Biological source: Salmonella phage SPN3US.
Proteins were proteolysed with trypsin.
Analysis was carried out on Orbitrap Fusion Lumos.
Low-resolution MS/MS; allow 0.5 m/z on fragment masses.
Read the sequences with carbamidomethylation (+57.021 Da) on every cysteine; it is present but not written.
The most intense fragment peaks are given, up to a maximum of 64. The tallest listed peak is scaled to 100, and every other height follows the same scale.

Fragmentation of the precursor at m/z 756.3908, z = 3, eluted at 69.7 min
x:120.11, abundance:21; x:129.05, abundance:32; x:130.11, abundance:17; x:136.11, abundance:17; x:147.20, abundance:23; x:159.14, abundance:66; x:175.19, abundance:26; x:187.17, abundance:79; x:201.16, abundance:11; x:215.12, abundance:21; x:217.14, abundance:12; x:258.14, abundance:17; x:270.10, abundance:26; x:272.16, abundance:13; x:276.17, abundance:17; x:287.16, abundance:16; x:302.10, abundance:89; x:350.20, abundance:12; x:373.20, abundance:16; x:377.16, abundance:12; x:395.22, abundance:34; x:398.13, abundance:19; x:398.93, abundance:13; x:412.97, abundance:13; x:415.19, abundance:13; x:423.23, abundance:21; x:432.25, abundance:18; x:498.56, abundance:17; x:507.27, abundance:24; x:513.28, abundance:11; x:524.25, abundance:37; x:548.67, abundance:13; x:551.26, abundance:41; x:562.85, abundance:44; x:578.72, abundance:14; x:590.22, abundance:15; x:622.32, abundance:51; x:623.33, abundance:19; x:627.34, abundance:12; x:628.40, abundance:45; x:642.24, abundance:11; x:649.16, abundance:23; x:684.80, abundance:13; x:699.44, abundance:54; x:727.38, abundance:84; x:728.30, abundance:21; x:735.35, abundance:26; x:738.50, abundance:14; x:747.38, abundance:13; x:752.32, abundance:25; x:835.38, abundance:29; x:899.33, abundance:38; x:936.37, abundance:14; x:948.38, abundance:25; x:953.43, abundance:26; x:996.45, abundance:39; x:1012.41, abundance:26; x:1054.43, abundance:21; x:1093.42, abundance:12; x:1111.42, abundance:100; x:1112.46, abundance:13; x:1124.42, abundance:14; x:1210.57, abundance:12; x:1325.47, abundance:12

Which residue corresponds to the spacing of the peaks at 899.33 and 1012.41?
A difference of 113.08 is observed; it matches leucine or isoleucine (L/I), residue mass 113.08.

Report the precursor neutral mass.
The value is 2266.151 Da, the product of (m/z − 1.00728) and 3.

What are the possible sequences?
  FKRPVVPGDQMIM(ox)EVTFEK (confidence 99%)

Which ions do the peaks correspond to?
727.38 b6
699.44 a6
628.40 b11^2 or b5
562.85 b10^2
899.33 y7
524.25 y4
129.05 y1-H2O
1012.41 y8
752.32 y6
423.23 y3
728.30 b6+i
120.11 imm F
432.25 b3
258.14 b2-H2O or y2-H2O
276.17 y2 or b2
1124.42 b10
684.80 b12^2 or y11-H2O^2
415.19 b3-NH3
412.97 b7^2
627.34 y10-H2O^2

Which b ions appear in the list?
b3, b6, b7 and b10.

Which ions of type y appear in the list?
y3, y4, y6, y7 and y8.